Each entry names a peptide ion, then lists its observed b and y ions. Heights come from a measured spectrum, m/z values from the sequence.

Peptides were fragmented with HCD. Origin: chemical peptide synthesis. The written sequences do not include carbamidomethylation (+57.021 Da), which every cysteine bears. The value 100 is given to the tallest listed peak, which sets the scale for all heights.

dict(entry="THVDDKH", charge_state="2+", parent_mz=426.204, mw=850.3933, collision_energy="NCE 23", mz_array=np.array([156.08, 239.11, 284.17, 338.18, 375.68, 399.20, 453.21, 514.23, 568.24, 613.29, 696.33]), intensity_array=np.array([100, 57, 18, 23, 31, 7, 7, 8, 25, 46, 41]), ion=["y1", "b2", "y2", "b3", "y6^2", "y3", "b4", "y4", "b5", "y5", "b6"])

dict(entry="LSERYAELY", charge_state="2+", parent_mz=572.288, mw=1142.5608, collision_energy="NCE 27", mz_array=np.array([182.08, 201.12, 295.17, 360.69, 424.21, 425.21, 481.75, 486.27, 649.33, 720.37, 814.41, 849.41, 943.45, 962.49, 1030.48]), intensity_array=np.array([46, 3, 16, 1, 1, 11, 3, 3, 3, 10, 1, 100, 7, 61, 8]), ion=["y1", "b2", "y2", "b6^2", "y3", "b7^2", "b8^2", "b4", "b5", "b6", "y6", "b7", "y7", "b8", "y8"])

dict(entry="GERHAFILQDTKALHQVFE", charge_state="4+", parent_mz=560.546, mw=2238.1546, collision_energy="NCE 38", mz_array=np.array([148.06, 187.07, 240.62, 276.14, 295.13, 343.17, 349.67, 406.21, 462.76, 480.23, 486.27, 526.79, 551.27, 584.30, 698.34, 811.42, 843.44, 924.51, 1187.61]), intensity_array=np.array([100, 4, 17, 30, 71, 31, 73, 48, 26, 31, 3, 9, 33, 6, 43, 31, 4, 12, 9]), ion=["y1", "b2", "b4^2", "b5^2", "y2", "b3", "b6^2", "b7^2", "b8^2", "b4", "y8^2", "b9^2", "b5", "b10^2", "b6", "b7", "y7", "b8", "y10"])

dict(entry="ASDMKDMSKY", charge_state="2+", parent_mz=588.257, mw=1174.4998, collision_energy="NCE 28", mz_array=np.array([159.08, 182.08, 274.10, 310.18, 386.19, 397.21, 405.14, 451.71, 497.72, 509.22, 528.25, 533.24, 552.74, 643.28, 648.27, 771.37, 779.31, 866.34, 902.41, 994.43, 1017.44, 1104.47]), intensity_array=np.array([50, 50, 74, 41, 5, 23, 12, 50, 54, 56, 35, 9, 97, 47, 56, 58, 46, 100, 38, 31, 45, 10]), ion=["b2", "y1", "b3", "y2", "y6^2", "y3", "b4", "y7^2", "b9^2", "y8^2", "y4", "b5", "y9^2", "y5", "b6", "y6", "b7", "b8", "y7", "b9", "y8", "y9"])

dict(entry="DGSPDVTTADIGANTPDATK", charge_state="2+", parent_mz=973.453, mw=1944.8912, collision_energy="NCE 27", mz_array=np.array([260.09, 472.17, 531.28, 571.24, 632.33, 672.28, 746.37, 773.33, 817.41, 843.91, 874.43, 887.43, 959.40, 987.51, 1072.48, 1102.54, 1173.57, 1274.62, 1375.67, 1474.74, 1589.77]), intensity_array=np.array([8, 16, 46, 28, 13, 15, 11, 7, 12, 54, 69, 9, 13, 29, 8, 40, 50, 52, 100, 11, 7]), ion=["b3", "b5", "y5", "b6", "y6", "b7", "y7", "b8", "y8", "y17^2", "y9", "y18^2", "b10", "y10", "b11", "y11", "y12", "y13", "y14", "y15", "y16"])

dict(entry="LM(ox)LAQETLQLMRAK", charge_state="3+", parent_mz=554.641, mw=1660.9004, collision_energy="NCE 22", mz_array=np.array([147.11, 218.15, 261.13, 309.69, 373.72, 374.21, 374.25, 430.26, 445.25, 480.79, 505.29, 545.31, 573.31, 609.34, 618.38, 644.86, 701.40, 722.89, 746.43, 758.40, 774.92, 803.40, 859.52, 916.48, 960.57, 1044.54]), intensity_array=np.array([1, 1, 18, 1, 1, 5, 1, 1, 1, 2, 2, 3, 1, 8, 4, 33, 100, 1, 4, 1, 18, 2, 1, 1, 1, 1]), ion=["y1", "y2", "b2", "y5^2", "y6^2", "b3", "y3", "y7^2", "b4", "y8^2", "y4", "y9^2", "b5", "y10^2", "y5", "y11^2", "y12^2", "b12^2", "y6", "b13^2", "y13^2", "b7", "y7", "b8", "y8", "b9"])

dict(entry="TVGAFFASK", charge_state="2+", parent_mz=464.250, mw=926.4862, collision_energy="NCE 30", mz_array=np.array([147.11, 201.12, 234.14, 258.14, 300.16, 305.18, 329.18, 413.73, 452.25, 599.32, 623.32, 670.36, 727.38, 826.45]), intensity_array=np.array([6, 31, 5, 4, 1, 7, 1, 2, 7, 8, 1, 4, 100, 4]), ion=["y1", "b2", "y2", "b3", "y5^2", "y3", "b4", "y8^2", "y4", "y5", "b6", "y6", "y7", "y8"])

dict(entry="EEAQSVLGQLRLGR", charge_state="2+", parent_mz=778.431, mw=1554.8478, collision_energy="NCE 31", mz_array=np.array([175.12, 232.14, 259.09, 330.13, 345.22, 400.25, 456.79, 458.19, 501.33, 506.32, 545.22, 549.84, 613.87, 644.29, 649.39, 713.91, 742.47, 799.49, 814.39, 912.57, 1011.64, 1098.67, 1211.64, 1381.74]), intensity_array=np.array([20, 8, 18, 8, 15, 4, 6, 7, 3, 5, 9, 9, 11, 6, 100, 49, 2, 14, 1, 13, 4, 8, 7, 8]), ion=["y1", "y2", "b2", "b3", "y3", "y7^2", "y8^2", "b4", "y4", "y9^2", "b5", "y10^2", "y11^2", "b6", "y12^2", "y13^2", "y6", "y7", "b8", "y8", "y9", "y10", "b11", "b13"])

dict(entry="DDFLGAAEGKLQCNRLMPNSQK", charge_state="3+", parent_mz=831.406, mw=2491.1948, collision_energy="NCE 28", mz_array=np.array([147.11, 231.06, 275.17, 362.20, 378.13, 491.21, 548.24, 573.30, 619.27, 688.33, 690.31, 704.34, 744.87, 808.92, 817.42, 837.43, 901.95, 937.47, 960.46, 972.99, 1001.50, 1058.04, 1066.01, 1109.52, 1131.58, 1173.55, 1247.60]), intensity_array=np.array([6, 9, 2, 4, 44, 6, 6, 16, 6, 4, 3, 2, 7, 5, 2, 24, 19, 34, 5, 20, 100, 23, 2, 2, 4, 2, 1]), ion=["y1", "b2", "y2", "y3", "b3", "b4", "b5", "y5", "b6", "y11^2", "b7", "y6", "y12^2", "y13^2", "y7", "y14^2", "y15^2", "y16^2", "b17^2", "y17^2", "y18^2", "y19^2", "b19^2", "b20^2", "y20^2", "b21^2", "y10"])

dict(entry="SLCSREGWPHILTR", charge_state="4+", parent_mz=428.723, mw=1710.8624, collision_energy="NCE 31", mz_array=np.array([175.12, 201.12, 276.17, 320.20, 368.73, 389.25, 422.24, 451.25, 490.28, 502.33, 504.59, 542.28, 605.77, 639.39, 676.37, 736.45, 756.38]), intensity_array=np.array([11, 11, 4, 9, 26, 24, 1, 11, 1, 41, 100, 16, 1, 22, 2, 10, 2]), ion=["y1", "b2", "y2", "y5^2", "y6^2", "y3", "y10^3", "y11^3", "y8^2", "y4", "y12^3", "y13^3", "b10^2", "y5", "y11^2", "y6", "y12^2"])

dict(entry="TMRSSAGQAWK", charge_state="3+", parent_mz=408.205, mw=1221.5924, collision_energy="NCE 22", mz_array=np.array([147.11, 195.10, 202.62, 233.10, 238.62, 266.65, 282.13, 295.16, 317.65, 330.68, 333.19, 346.16, 389.20, 404.23, 410.19, 445.71, 476.23, 495.76, 532.29, 561.28, 563.26, 589.31, 634.30, 660.35, 691.32, 747.38, 819.38, 890.41]), intensity_array=np.array([18, 1, 1, 6, 1, 6, 11, 19, 13, 7, 20, 6, 5, 62, 12, 4, 5, 85, 25, 100, 34, 85, 35, 17, 19, 1, 4, 7]), ion=["y1", "b3^2", "y3^2", "b2", "b4^2", "y4^2", "b5^2", "y5^2", "b6^2", "y6^2", "y2", "b7^2", "b3", "y3", "b8^2", "b9^2", "b4", "y9^2", "y4", "y10^2", "b5", "y5", "b6", "y6", "b7", "y7", "b8", "b9"])

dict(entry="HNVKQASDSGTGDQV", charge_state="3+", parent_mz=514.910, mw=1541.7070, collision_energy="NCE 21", mz_array=np.array([118.09, 246.14, 351.18, 361.17, 440.72, 484.23, 512.74, 563.27, 591.78, 649.29, 713.32]), intensity_array=np.array([19, 5, 4, 1, 2, 5, 5, 20, 18, 100, 77]), ion=["y1", "y2", "b3", "y3", "b8^2", "b9^2", "b10^2", "b11^2", "b12^2", "b13^2", "b14^2"])

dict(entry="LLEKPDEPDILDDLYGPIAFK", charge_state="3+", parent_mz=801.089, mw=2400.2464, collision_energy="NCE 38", mz_array=np.array([147.11, 183.11, 227.18, 294.18, 356.22, 365.22, 478.30, 575.36, 632.38, 696.39, 795.44, 825.44, 908.52, 1023.55, 1037.52, 1138.58, 1150.60, 1251.66, 1493.74]), intensity_array=np.array([45, 9, 97, 59, 14, 64, 5, 45, 100, 5, 81, 18, 19, 20, 35, 24, 27, 8, 8]), ion=["y1", "y3^2", "b2", "y2", "b3", "y3", "y4", "y5", "y6", "b6", "y7", "b7", "y8", "y9", "b9", "y10", "b10", "y11", "b13"])

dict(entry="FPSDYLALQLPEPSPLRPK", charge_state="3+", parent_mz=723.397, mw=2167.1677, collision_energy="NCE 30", mz_array=np.array([147.11, 244.17, 245.13, 305.71, 332.16, 397.75, 447.19, 510.80, 567.34, 610.25, 610.40, 631.37, 697.44, 723.33, 794.37, 794.49, 907.46, 923.53, 962.53, 1020.58, 1035.51, 1133.67, 1148.60]), intensity_array=np.array([6, 6, 11, 5, 4, 34, 8, 29, 9, 9, 12, 3, 7, 77, 30, 55, 17, 7, 16, 100, 26, 12, 8]), ion=["y1", "y2", "b2", "y5^2", "b3", "y7^2", "b4", "y9^2", "y10^2", "b5", "y5", "y11^2", "y6", "b6", "b7", "y7", "b8", "y8", "y17^2", "y9", "b9", "y10", "b10"])